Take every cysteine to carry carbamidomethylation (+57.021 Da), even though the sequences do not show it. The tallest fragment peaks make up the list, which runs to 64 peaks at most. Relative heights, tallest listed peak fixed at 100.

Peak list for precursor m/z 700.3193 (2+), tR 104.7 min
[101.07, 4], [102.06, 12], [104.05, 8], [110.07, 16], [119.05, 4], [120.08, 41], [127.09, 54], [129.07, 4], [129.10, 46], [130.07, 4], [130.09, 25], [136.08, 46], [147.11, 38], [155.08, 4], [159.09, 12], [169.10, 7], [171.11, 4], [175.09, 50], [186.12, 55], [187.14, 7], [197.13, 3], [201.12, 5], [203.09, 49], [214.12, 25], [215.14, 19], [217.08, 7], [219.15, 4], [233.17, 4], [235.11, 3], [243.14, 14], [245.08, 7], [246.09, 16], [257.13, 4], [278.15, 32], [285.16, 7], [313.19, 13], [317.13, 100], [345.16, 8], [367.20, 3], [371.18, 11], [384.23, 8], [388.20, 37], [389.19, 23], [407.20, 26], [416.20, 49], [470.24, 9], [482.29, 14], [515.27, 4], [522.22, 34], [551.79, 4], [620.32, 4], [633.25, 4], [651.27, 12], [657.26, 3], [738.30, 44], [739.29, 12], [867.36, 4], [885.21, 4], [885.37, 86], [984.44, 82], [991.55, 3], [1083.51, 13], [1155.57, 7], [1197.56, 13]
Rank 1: AMNVVFSEDEMK [secure, 99%]
Calculated mass: 1398.6159 Da
Error: +5.8 ppm
Bond coverage: 10 of 11
Protein's organism: Homo sapiens
Precursor neutral mass: 1398.624 Da
Fragment assignments: E immonium at 102.06 | M immonium at 104.05 | F immonium at 120.08 | y1-18 at 129.10 | y1-17 at 130.09 | y1 at 147.11 | a2 at 175.09 | NV-28 internal at 186.12 | b2 at 203.09 | NV internal at 214.12 | SE internal at 217.08 | FS internal at 235.11 | ED internal at 245.08 | MN internal at 246.09 | y2 at 278.15 | NVV internal at 313.19 | b3 at 317.13 | MNV internal at 345.16 | a4 at 388.20 | y3-18 at 389.19 | y3 at 407.20 | b4 at 416.20 | b5 at 515.27 | y4 at 522.22 | y5-18 at 633.25 | y5 at 651.27 | y6 at 738.30 | y7-18 at 867.36 | y7 at 885.37 | y8 at 984.44 | y9 at 1083.51 | y10 at 1197.56

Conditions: The specimen is from Homo sapiens. Recorded for this sample: method: Q Exactive, LC-MS/MS. Peptide fragmentation: HCD.